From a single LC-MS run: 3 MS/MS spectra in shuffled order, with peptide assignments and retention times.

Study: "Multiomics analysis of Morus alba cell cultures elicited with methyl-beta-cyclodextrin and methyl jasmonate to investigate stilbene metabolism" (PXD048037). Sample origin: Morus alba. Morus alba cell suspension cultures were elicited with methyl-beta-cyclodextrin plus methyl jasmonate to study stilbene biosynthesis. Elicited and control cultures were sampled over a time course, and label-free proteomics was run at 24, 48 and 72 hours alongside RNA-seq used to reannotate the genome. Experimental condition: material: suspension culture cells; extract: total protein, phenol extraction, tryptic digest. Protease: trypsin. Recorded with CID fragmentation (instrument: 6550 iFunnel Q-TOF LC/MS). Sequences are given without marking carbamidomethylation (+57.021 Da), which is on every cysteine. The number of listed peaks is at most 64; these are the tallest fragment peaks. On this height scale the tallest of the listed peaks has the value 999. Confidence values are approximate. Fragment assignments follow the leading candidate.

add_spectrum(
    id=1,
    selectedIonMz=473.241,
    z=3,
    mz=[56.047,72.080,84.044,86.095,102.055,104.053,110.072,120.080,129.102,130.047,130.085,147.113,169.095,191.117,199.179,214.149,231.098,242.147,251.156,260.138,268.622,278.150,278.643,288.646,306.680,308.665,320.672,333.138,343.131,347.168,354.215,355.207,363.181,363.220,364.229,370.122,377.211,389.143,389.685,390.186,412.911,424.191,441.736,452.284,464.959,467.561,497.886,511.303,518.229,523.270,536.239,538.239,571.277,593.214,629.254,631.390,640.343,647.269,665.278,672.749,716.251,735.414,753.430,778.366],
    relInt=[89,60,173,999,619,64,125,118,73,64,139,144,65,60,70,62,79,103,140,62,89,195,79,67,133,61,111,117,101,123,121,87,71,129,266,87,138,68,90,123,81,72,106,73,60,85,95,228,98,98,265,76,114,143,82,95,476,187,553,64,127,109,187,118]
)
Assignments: 147.113 [y1], 278.150 [y2], 536.239 [y4], 268.622 [y4^2+], 665.278 [y5], 333.138 [y5^2+], 778.366 [y6], 389.685 [y6^2+], 364.229 [b3], 511.303 [b4], 640.343 [b5], 320.672 [b5^2+], 753.430 [b6], 377.211 [b6^2+], 441.736 [b7^2+], 129.102 [y1-H2O], 130.085 [y1-NH3], 518.229 [y4-H2O], 647.269 [y5-H2O], 735.414 [b6-H2O], 467.561 [precursor-NH3^3+], 84.044 [imm(E-H2O)], 86.095 [imm(L/I)], 102.055 [imm(E)], 104.053 [imm(M)], 110.072 [imm(H)], 120.080 [imm(F)]
Putative peptide: LHLFELEEEMK - high
RT: 65.1 min

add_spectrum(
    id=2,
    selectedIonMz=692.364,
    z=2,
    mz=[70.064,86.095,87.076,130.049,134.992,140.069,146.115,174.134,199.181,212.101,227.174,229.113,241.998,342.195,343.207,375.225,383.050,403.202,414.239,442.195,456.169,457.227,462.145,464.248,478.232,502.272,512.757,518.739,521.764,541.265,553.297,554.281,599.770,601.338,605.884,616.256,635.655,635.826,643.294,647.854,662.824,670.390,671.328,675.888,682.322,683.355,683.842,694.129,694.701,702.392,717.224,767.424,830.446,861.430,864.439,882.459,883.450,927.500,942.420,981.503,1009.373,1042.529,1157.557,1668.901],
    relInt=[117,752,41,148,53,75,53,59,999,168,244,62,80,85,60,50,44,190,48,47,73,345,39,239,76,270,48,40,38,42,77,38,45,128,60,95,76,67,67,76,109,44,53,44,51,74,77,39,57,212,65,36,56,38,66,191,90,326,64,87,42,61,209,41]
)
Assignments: 403.202 [y3], 502.272 [y4], 601.338 [y5], 702.392 [y6], 830.446 [y7], 927.500 [y8], 464.248 [y8^2+], 1042.529 [y9], 521.764 [y9^2+], 1157.557 [y10], 635.826 [y11^2+], 227.174 [b2], 457.227 [b4], 554.281 [b5], 882.459 [b8], 512.757 [y9-H2O^2+], 864.439 [b8-H2O], 199.181 [a2], 683.355 [precursor-H2O^2+], 683.842 [precursor-NH3^2+], 442.195 [int. DPQT], 456.169 [int. DDPQ], 70.064 [imm(P)], 86.095 [imm(L/I)]
Putative peptide: LIDDPQTVVNNR - high
RT: 38.5 min

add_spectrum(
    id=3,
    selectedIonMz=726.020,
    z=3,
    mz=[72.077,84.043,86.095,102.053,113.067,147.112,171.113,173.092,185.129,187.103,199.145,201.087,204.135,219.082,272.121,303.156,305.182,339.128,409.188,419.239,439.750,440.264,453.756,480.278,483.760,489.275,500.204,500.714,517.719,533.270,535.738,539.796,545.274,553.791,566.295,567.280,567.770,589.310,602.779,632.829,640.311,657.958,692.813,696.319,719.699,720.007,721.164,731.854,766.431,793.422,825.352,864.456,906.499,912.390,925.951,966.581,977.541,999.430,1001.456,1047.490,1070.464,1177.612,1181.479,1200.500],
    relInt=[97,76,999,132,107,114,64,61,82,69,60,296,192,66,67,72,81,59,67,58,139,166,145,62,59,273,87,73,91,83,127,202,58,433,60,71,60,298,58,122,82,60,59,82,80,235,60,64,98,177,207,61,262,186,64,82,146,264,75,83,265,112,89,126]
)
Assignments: 147.112 [y1], 204.135 [y2], 305.182 [y3], 567.280 [y5], 696.319 [y6], 825.352 [y7], 912.390 [y8], 999.430 [y9], 1070.464 [y10], 535.738 [y10^2+], 566.295 [b5], 793.422 [b8], 906.499 [b9], 453.756 [b9^2+], 977.541 [b10], 489.275 [b10^2+], 553.791 [b11^2+], 1177.612 [b12], 589.310 [b12^2+], 632.829 [b13^2+], 1181.479 [y11-H2O], 303.156 [b6-H2O^2+], 480.278 [b10-H2O^2+], 731.854 [b15-H2O^2+], 720.007 [precursor-H2O^3+], 171.113 [int. LG], 173.092 [int. AE-CO], 185.129 [int. LA], 201.087 [int. AE], 272.121 [int. AEA], 84.043 [imm(E-H2O)], 86.095 [imm(L/I)]
Putative peptide: LDSHLGGLLAEASSEEDFTGK - high
RT: 69.0 min